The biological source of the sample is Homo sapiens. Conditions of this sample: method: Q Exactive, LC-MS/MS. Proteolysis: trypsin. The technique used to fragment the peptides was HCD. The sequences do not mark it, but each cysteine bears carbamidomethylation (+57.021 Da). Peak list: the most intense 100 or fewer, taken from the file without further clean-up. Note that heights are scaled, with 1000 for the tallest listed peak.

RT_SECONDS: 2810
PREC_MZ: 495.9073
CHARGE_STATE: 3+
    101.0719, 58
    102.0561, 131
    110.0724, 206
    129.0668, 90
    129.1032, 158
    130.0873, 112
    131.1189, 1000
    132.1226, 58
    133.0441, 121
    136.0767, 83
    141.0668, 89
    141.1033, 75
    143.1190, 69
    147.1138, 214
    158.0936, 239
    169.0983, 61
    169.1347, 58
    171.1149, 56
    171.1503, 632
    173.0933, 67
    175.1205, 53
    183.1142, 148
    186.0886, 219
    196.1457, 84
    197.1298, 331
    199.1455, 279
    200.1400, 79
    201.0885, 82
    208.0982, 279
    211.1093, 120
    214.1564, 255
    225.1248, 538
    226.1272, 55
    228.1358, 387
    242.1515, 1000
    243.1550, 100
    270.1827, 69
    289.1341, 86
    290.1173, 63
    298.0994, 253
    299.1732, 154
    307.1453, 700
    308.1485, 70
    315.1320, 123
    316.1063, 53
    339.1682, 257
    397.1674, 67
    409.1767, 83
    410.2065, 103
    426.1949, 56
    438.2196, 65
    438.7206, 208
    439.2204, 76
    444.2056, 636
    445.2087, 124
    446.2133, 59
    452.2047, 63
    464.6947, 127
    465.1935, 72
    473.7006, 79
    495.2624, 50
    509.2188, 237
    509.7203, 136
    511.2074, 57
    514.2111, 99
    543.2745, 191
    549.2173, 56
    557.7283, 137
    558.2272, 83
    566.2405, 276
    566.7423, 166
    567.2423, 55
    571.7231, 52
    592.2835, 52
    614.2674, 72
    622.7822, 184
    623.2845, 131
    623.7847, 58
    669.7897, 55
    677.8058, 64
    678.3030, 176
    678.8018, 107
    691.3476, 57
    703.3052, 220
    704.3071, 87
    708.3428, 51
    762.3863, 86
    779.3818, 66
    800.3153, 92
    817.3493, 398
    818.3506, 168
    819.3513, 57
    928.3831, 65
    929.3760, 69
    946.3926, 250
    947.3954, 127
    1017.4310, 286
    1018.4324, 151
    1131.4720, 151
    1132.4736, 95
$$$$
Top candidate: LQINAQ(deam)NCVHCK [high]
Error: +9.2 ppm
Backbone bonds with an ion: 10 of 11
From protein: Electron transfer flavoprotein-ubiquinone oxidoreductase, mitochondrial (ETFDH, Q16134)
Order not fixed by the main ion series: L1-Q2
Peak assignments: 147.1138 y1 +K, 307.1453 y2 +C, 444.2056 y3 +H, 543.2745 y4 +V, 703.3052 y5 +C, 817.3493 y6 +N, 409.1767 y6 2+, 946.3926 y7 +Q(deam), 473.7006 y7 2+, 1017.4310 y8 +A, 509.2188 y8 2+, 1131.4720 y9 +N, 566.2405 y9 2+, 622.7822 y10 2+ +I, 242.1515 b2 +LQ, 129.1032 y1-H2O, 130.0873 y1-NH3, 289.1341 y2-H2O, 290.1173 y2-NH3, 426.1949 y3-H2O, 800.3153 y6-NH3, 557.7283 y9-NH3 2+, 614.2674 y10-NH3 2+, 678.3030 y11-NH3 2+, 225.1248 b2-NH3, 214.1564 a2, 158.0936 NA-CO internal, 173.0933 AQ(deam)-CO internal, 186.0886 NA internal, 200.1400 IN-CO internal, 201.0885 AQ(deam) internal, 228.1358 IN internal, 298.0994 HC internal, 299.1732 INA internal, 315.1320 NAQ(deam) internal, 397.1674 CVH internal, 511.2074 NCVH internal, 101.0719 imm. Q, 110.0724 imm. H, 133.0441 imm. C(cam), 226.1272 b2-NH3 isotope, 243.1550 b2 isotope, 308.1485 y2 isotope, 445.2087 y3 isotope, 446.2133 y3 2nd isotope, 509.7203 y8 2+ isotope, 558.2272 y9-NH3 2+ isotope, 566.7423 y9 2+ isotope, 567.2423 y9 2+ 2nd isotope, 623.2845 y10 2+ isotope, 623.7847 y10 2+ 2nd isotope, 678.8018 y11-NH3 2+ isotope, 704.3071 y5 isotope, 818.3506 y6 isotope, 819.3513 y6 2nd isotope, 947.3954 y7 isotope, 1018.4324 y8 isotope, 1132.4736 y9 isotope